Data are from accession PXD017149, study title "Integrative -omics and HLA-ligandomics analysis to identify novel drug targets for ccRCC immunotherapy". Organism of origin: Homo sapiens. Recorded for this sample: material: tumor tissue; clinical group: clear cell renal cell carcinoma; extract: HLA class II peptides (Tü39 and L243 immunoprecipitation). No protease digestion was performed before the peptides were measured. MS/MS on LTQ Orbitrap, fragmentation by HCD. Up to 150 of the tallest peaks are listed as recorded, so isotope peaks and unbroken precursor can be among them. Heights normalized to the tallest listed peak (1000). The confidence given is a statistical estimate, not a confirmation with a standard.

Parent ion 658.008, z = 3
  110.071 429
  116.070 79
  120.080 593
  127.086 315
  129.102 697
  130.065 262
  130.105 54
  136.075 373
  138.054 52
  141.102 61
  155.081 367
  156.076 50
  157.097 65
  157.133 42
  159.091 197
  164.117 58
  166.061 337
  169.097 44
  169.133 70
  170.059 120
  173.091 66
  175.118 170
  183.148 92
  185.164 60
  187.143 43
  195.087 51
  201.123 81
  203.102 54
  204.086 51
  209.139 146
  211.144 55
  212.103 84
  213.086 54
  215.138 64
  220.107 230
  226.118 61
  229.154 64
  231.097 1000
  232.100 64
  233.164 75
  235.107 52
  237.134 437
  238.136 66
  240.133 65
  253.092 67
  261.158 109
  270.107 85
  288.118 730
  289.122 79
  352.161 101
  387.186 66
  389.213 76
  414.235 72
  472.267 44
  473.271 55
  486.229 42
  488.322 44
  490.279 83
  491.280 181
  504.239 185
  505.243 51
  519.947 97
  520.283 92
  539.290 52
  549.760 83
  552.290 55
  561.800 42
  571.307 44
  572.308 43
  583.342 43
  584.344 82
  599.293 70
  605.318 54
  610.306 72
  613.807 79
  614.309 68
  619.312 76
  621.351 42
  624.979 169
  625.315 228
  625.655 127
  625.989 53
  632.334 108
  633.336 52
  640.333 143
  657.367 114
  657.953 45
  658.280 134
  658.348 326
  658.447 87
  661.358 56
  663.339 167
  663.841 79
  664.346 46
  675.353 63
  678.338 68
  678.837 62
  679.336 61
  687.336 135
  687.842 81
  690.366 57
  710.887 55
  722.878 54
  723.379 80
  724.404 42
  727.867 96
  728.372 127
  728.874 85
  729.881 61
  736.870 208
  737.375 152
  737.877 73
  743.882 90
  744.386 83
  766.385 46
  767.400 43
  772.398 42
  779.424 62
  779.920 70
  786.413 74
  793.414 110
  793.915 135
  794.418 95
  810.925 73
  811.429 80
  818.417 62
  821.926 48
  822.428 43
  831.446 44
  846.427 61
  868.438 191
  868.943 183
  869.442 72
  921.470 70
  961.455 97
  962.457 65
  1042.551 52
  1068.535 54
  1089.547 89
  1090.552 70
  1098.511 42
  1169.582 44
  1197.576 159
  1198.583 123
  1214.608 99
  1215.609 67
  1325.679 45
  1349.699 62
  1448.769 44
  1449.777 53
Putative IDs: {"VHDIRWNFEKFLVGPD": "secure, 99%"}
Elemental formula: C93H134N24O24; Bonds covered: 12 of 15; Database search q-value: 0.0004; Measured neutral mass: 1971.002 Da; Stretches of unproven order: I4-R5, W6-N7, P15-D16
Explained peaks: [(231.097, "y2"), (288.118, "y3"), (120.080, "imm F"), (237.134, "b2"), (110.071, "imm H"), (625.315, "y15(3+) iso1"), (736.870, "b11(2+)"), (159.091, "imm W"), (868.438, "y14(2+)"), (868.943, "y14(2+) iso1"), (624.979, "y15(3+)"), (663.339, "b10(2+)"), (1197.576, "b9"), (737.375, "b11(2+) iso1"), (209.139, "a2"), (793.915, "b12(2+) iso1"), (625.655, "y15(3+) iso2"), (728.372, "b11-H2O(2+) iso1"), (1198.583, "b9 iso1"), (793.414, "b12(2+)"), (352.161, "b3"), (727.867, "b11-H2O(2+)"), (794.418, "b12(2+) iso2"), (728.874, "b11-H2O(2+) iso2"), (270.107, "y3-H2O"), (811.429, "y13(2+) iso1"), (289.122, "y3 iso1"), (663.841, "b10(2+) iso1"), (737.877, "b11(2+) iso2"), (810.925, "y13(2+)"), (869.442, "y14(2+) iso2"), (921.470, "b7"), (599.293, "b9(2+)"), (387.186, "y4"), (238.136, "b2 iso1"), (232.100, "y2 iso1"), (213.086, "y2-H2O"), (1068.535, "b8"), (625.989, "y15(3+) iso3"), (664.346, "b10(2+) iso2"), (1325.679, "b10"), (1169.582, "a9"), (488.322, "int(KFLV)"), (621.351, "b5")]